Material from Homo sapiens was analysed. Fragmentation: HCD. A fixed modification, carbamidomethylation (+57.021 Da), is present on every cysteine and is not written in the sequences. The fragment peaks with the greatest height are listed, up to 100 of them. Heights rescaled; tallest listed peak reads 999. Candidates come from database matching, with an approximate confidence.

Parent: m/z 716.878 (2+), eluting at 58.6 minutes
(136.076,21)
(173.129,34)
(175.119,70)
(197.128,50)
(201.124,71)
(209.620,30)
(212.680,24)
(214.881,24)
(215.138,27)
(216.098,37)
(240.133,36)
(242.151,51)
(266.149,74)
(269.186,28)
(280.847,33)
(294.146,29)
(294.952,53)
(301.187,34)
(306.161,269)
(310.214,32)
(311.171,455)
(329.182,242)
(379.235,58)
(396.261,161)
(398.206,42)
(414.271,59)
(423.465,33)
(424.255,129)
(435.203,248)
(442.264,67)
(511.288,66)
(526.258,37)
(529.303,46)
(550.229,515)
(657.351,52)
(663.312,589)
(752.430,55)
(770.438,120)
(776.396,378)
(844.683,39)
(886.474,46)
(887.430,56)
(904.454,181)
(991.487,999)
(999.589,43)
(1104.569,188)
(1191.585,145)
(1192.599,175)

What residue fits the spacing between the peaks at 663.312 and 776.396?
gap=113.084; residue=leucine or isoleucine (L/I); residue mass=113.084

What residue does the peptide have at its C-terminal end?
It is arginine (R).

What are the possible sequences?
AGLSLSQLLDEMR
ID confidence: confident, 99%

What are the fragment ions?
173.129 -> int. LS-28, 175.119 -> y1, 201.124 -> int. LS, 216.098 -> int. SQ, 242.151 -> b3, 301.187 -> a4, 306.161 -> y2, 311.171 -> b4-18, 329.182 -> b4, 414.271 -> a5, 424.255 -> b5-18, 435.203 -> y3, 442.264 -> b5, 511.288 -> b6-18, 529.303 -> b6, 550.229 -> y4, 657.351 -> b7, 663.312 -> y5, 752.430 -> b8-18, 770.438 -> b8, 776.396 -> y6, 887.430 -> y7-17, 904.454 -> y7, 991.487 -> y8, 1104.569 -> y9